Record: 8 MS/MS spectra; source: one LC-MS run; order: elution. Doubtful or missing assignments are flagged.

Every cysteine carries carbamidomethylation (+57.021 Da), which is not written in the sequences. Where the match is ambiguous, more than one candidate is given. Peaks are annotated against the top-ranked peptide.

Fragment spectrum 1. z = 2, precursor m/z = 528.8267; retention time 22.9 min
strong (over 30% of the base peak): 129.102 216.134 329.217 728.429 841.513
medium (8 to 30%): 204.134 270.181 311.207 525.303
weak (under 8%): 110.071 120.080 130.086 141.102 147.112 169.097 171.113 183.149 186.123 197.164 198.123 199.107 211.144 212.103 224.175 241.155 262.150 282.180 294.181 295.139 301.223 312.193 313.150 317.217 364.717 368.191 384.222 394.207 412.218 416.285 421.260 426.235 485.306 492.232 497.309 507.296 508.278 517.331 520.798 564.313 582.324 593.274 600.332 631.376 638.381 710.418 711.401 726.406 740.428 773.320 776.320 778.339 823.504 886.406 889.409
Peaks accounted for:
m/z 147.112: y1+
m/z 204.134: y2+
m/z 317.217: y3+
m/z 416.285: y4+
m/z 517.331: y5+
m/z 631.376: y6+
m/z 728.429: y7+
m/z 364.717: y7++
m/z 841.513: y8+
m/z 421.260: y8++
m/z 485.306: y9++
m/z 216.134: b2+
m/z 329.217: b3+
m/z 740.428: b7+
m/z 129.102: y1-H2O+
m/z 130.086: y1-NH3+
m/z 186.123: y2-H2O+
m/z 710.418: y7-H2O+
m/z 711.401: y7-NH3+
m/z 823.504: y8-H2O+
m/z 198.123: b2-H2O+
m/z 199.107: b2-NH3+
m/z 311.207: b3-H2O+
m/z 312.193: b3-NH3+
m/z 262.150: b5-NH3++
m/z 301.223: a3+
m/z 171.113: internal-LG
m/z 183.149: internal-LP-CO
m/z 211.144: internal-LP
m/z 212.103: internal-PN
m/z 270.181: internal-VLG
m/z 295.139: internal-PNT-H2O
m/z 313.150: internal-PNT
m/z 412.218: internal-PNTV
m/z 426.235: internal-LPNT
m/z 525.303: internal-PNTVL
m/z 582.324: internal-PNTVLG
Ranked matches:
  SKLPNTVLGK [fairly high, 90%]
Calculated monoisotopic mass: 1055.6339 Da; Precursor error: +4.7 ppm; Intensity explained: 87%

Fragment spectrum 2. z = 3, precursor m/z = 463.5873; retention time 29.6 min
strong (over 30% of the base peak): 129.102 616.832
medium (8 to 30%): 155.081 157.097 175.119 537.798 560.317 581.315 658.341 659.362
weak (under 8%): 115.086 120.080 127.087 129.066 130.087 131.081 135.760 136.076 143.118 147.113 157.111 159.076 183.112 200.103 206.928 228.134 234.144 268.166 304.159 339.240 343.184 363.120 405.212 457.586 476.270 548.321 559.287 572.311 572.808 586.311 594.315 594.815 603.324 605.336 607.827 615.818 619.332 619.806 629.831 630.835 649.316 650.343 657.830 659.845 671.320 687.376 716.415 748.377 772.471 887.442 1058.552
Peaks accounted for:
m/z 175.119: y1+
m/z 304.159: y2+
m/z 405.212: y3+
m/z 619.332: y5+
m/z 748.377: y6+
m/z 537.798: y9++
m/z 581.315: y10++
m/z 616.832: y11++
m/z 157.097: b2+
m/z 228.134: b3+
m/z 607.827: b12++
m/z 572.311: y10-H2O++
m/z 572.808: y10-NH3++
m/z 129.102: a2+
m/z 457.586: prec-H2O+++
m/z 131.081: internal-AS-CO
m/z 159.076: internal-AS
Ranked matches:
  GVASGLRETITER [high, 99%]
Calculated monoisotopic mass: 1387.7419 Da; Precursor error: -1.3 ppm; Intensity explained: 63%

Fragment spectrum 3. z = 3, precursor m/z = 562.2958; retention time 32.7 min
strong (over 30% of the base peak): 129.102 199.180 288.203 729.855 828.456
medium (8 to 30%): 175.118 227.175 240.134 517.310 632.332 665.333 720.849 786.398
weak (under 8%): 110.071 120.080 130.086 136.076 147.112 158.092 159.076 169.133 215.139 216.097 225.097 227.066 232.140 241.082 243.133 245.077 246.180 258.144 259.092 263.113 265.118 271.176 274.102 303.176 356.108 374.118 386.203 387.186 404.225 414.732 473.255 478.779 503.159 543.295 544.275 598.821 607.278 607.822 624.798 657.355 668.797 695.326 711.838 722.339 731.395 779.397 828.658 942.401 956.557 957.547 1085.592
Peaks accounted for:
m/z 175.118: y1+
m/z 232.140: y2+
m/z 303.176: y3+
m/z 404.225: y4+
m/z 517.310: y5+
m/z 632.332: y6+
m/z 828.456: y8+
m/z 414.732: y8++
m/z 956.557: y9+
m/z 478.779: y9++
m/z 1085.592: y10+
m/z 543.295: y10++
m/z 607.822: y11++
m/z 665.333: y12++
m/z 729.855: y13++
m/z 786.398: y14++
m/z 227.175: b2+
m/z 158.092: y1-NH3+
m/z 598.821: y11-H2O++
m/z 720.849: y13-H2O++
m/z 199.180: a2+
m/z 215.139: internal-LT
m/z 227.066: internal-ED-H2O
m/z 240.134: internal-EK-H2O
m/z 241.082: internal-EE-H2O
m/z 243.133: internal-IE
m/z 245.077: internal-ED
m/z 258.144: internal-EK
m/z 259.092: internal-EE
m/z 356.108: internal-EDE-H2O
m/z 374.118: internal-EDE
m/z 387.186: internal-EEK
m/z 503.159: internal-EDEE
Ranked matches:
  IIEDEEKPVDLTAGR [high, 99%]
Calculated monoisotopic mass: 1683.8679 Da; Precursor error: -1.4 ppm; Intensity explained: 60%; Protein match: Protein piccolo (Pclo, Q9QYX7); Taxon: Mus musculus

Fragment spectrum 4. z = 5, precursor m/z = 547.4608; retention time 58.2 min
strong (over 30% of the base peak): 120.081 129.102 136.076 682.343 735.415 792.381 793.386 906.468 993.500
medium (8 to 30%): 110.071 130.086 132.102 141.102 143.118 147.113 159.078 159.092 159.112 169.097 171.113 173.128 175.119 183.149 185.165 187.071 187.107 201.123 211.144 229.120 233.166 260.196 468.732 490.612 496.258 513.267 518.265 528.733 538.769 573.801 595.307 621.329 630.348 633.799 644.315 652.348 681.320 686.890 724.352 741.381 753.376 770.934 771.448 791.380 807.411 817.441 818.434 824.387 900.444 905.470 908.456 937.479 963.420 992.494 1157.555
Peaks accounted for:
m/z 175.119: y1+
m/z 681.320: y11++
m/z 906.468: y7-H2O+
m/z 110.071: immonium H
m/z 120.081: immonium F
m/z 136.076: immonium Y
m/z 159.092: immonium W
Ranked matches:
  GRQYPWGVAEVENGEHCDFTILR [low, 60%]
Probable second peptide in the scan: VGSHITGGDIYGIVNENSLIK (4+), giving y1+ 147.113, y2+ 260.196, y7+ 817.441, b9+ 824.387, b10+ 937.479, b12+ 1157.555

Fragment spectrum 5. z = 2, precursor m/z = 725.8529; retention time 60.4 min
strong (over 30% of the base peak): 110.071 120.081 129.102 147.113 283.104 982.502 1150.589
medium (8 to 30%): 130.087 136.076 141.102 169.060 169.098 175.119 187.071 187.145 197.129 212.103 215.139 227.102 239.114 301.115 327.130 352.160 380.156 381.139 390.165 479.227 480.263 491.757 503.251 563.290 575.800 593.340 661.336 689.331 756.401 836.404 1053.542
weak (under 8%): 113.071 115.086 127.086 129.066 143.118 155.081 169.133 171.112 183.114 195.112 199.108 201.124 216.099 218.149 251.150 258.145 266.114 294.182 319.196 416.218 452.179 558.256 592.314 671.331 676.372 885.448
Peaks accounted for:
m/z 147.113: y1+
m/z 294.182: y2+
m/z 480.263: y3+
m/z 593.340: y4+
m/z 756.401: y5+
m/z 885.448: y6+
m/z 982.502: y7+
m/z 491.757: y7++
m/z 1053.542: y8+
m/z 1150.589: y9+
m/z 575.800: y9++
m/z 661.336: y11++
m/z 187.071: b2+
m/z 301.115: b3+
m/z 129.102: y1-H2O+
m/z 130.087: y1-NH3+
m/z 169.060: b2-H2O+
m/z 283.104: b3-H2O+
m/z 380.156: b4-H2O+
m/z 381.139: b4-NH3+
m/z 452.179: b5-NH3+
m/z 141.102: internal-PA-CO
m/z 169.098: internal-PA
m/z 199.108: internal-PE-CO
m/z 212.103: internal-NP
m/z 227.102: internal-PE
m/z 390.165: internal-PEY
m/z 503.251: internal-PEYI
m/z 558.256: internal-PAPEY
m/z 689.331: internal-PEYIW
m/z 120.081: immonium F
m/z 136.076: immonium Y
Ranked matches:
  EGNPAPEYIWFK [high, 99%]
Calculated monoisotopic mass: 1449.6929 Da; Precursor error: -1.1 ppm; Intensity explained: 68%; Protein match: Junctional adhesion molecule B (Jam2, Q9JI59); Taxon: Mus musculus

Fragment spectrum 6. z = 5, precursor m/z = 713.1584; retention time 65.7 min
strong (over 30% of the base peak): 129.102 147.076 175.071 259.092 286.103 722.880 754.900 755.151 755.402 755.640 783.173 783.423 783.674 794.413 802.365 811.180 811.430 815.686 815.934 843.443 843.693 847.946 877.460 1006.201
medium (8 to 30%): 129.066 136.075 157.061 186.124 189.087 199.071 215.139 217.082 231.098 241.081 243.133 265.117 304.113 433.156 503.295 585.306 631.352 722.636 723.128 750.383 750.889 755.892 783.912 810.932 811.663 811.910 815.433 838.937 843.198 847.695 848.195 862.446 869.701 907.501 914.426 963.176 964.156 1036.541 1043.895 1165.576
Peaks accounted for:
m/z 503.295: y4+
m/z 631.352: y5+
m/z 794.413: y6+
m/z 907.501: y7+
m/z 1036.541: y8+
m/z 1165.576: y9+
m/z 877.460: y14++
m/z 585.306: y14+++
m/z 963.176: y25+++
m/z 175.071: b2+
m/z 304.113: b3+
m/z 433.156: b4+
m/z 186.124: y3-H2O++
m/z 157.061: b2-H2O+
m/z 286.103: b3-H2O+
m/z 147.076: a2+
m/z 136.075: immonium Y
Ranked matches:
  SSEEIESAFRALSSEGKPYVTKEELYQNLTR [fairly high, 90%]
Calculated monoisotopic mass: 3560.7635 Da; Precursor error: -2.2 ppm; Intensity explained: 29%

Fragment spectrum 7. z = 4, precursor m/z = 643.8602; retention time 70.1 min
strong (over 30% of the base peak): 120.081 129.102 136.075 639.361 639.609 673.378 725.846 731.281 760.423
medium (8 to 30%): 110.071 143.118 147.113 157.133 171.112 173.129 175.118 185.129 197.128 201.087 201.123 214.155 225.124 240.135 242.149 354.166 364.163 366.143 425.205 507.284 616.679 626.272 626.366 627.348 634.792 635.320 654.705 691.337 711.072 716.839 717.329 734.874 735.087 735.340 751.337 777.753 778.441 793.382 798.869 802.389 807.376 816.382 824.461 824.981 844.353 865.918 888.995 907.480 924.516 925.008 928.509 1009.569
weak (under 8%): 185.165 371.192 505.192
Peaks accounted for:
m/z 175.118: y1+
m/z 760.423: y12++
m/z 507.284: y12+++
m/z 824.461: y13++
m/z 888.995: y14++
m/z 924.516: y15++
m/z 616.679: y15+++
m/z 1009.569: y17++
m/z 673.378: y17+++
m/z 711.072: y18+++
m/z 777.753: y20+++
m/z 242.149: b2+
m/z 371.192: b3+
m/z 225.124: b2-NH3+
m/z 354.166: b3-NH3+
m/z 425.205: b4-NH3+
m/z 778.441: b8-H2O+
m/z 907.480: b9-H2O+
m/z 214.155: a2+
m/z 639.361: prec-H2O++++
m/z 639.609: prec-NH3++++
m/z 143.118: internal-LG-CO
m/z 157.133: internal-AL-CO
m/z 171.112: internal-LG
m/z 173.129: internal-VT-CO
m/z 185.129: internal-AL
m/z 201.087: internal-EA
m/z 201.123: internal-VT
m/z 120.081: immonium F
Ranked matches:
  QLEALGLAEKPQLVTRFQEVFR [fairly high, 90%]
Calculated monoisotopic mass: 2571.4173 Da; Precursor error: -2.2 ppm; Intensity explained: 49%

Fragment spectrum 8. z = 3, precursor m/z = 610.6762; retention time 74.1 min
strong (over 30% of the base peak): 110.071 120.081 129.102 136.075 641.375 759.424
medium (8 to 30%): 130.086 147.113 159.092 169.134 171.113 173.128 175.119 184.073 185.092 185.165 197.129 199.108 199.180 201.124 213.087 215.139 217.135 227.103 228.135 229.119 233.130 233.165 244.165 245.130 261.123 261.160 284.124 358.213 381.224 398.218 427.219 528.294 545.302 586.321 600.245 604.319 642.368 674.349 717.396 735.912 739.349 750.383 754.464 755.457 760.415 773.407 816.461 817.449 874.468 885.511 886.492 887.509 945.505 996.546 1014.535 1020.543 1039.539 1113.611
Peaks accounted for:
m/z 147.113: y1+
m/z 244.165: y2+
m/z 381.224: y3+
m/z 528.294: y4+
m/z 641.375: y5+
m/z 754.464: y6+
m/z 885.511: y7+
m/z 1014.535: y8+
m/z 1113.611: y9+
m/z 735.912: y12++
m/z 261.123: b2+
m/z 604.319: b5+
m/z 717.396: b6+
m/z 816.461: b7+
m/z 945.505: b8+
m/z 129.102: y1-H2O+
m/z 130.086: y1-NH3+
m/z 233.130: a2+
m/z 169.134: internal-PV-CO
m/z 197.129: internal-PV
m/z 201.124: internal-VE-CO
m/z 217.135: internal-PF-CO
m/z 229.119: internal-VE
m/z 233.165: internal-FL-CO
m/z 245.130: internal-PF
m/z 261.160: internal-FL
m/z 358.213: internal-PFL
m/z 398.218: internal-LFH
m/z 586.321: internal-PFLVE
m/z 110.071: immonium H
m/z 120.081: immonium F
m/z 136.075: immonium Y
Ranked matches:
  YPVPFLVEMLLFHPK [fairly high, 90%]
Calculated monoisotopic mass: 1828.9950 Da; Precursor error: +6.4 ppm; Intensity explained: 65%; Protein match: VPS10 domain-containing receptor SorCS2 (Sorcs2, Q9EPR5); Taxon: Mus musculus

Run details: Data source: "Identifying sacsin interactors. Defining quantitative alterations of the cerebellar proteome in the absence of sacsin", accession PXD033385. The study covers Homo sapiens and Mus musculus. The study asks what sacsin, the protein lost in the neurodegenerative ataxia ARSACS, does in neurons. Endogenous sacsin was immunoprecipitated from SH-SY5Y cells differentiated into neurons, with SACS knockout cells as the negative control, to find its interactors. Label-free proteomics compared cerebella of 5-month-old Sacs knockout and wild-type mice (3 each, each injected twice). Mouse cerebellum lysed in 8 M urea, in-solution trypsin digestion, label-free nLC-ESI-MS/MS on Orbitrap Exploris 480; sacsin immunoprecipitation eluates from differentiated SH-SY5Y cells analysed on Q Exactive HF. Conditions of this sample: strain: C57BL/6; material: cerebellum; genotype: wild type; extract: whole tissue lysate (8 M urea); method: Orbitrap Exploris 480. enzyme=trypsin. Which fragmentation method? HCD.